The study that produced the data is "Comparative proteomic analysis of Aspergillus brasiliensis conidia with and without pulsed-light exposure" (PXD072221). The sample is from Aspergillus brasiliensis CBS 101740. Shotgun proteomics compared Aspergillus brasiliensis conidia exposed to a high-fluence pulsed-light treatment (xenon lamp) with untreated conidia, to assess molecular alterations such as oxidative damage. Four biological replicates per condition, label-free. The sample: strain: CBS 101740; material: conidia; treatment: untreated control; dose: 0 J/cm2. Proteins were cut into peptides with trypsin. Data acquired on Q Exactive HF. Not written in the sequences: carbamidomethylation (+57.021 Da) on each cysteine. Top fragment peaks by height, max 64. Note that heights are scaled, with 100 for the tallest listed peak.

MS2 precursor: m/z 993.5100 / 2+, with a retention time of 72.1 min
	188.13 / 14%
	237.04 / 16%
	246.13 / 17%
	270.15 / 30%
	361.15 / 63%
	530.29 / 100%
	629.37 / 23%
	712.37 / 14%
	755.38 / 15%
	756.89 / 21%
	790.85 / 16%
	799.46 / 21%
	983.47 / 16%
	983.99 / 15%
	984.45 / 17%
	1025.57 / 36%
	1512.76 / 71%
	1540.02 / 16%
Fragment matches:
* 361.15 = b3
* 530.29 = y5
* 629.37 = y6
* 756.89 = y14++
* 799.46 = y8
* 1025.57 = y10
* 1512.76 = y14
Candidate: SLCIPFDQPEGIVPGQTK - 90%
PTMs: only the fixed ones
Molecular formula: C88H140N22O28S
Precursor error: +6.4 ppm
Matched intensity: 64%
Bond coverage: 6 of 17
Protein: proline--tRNA ligase (ASPBRDRAFT_187593, A0A1L9U5D7)
Location: 566-583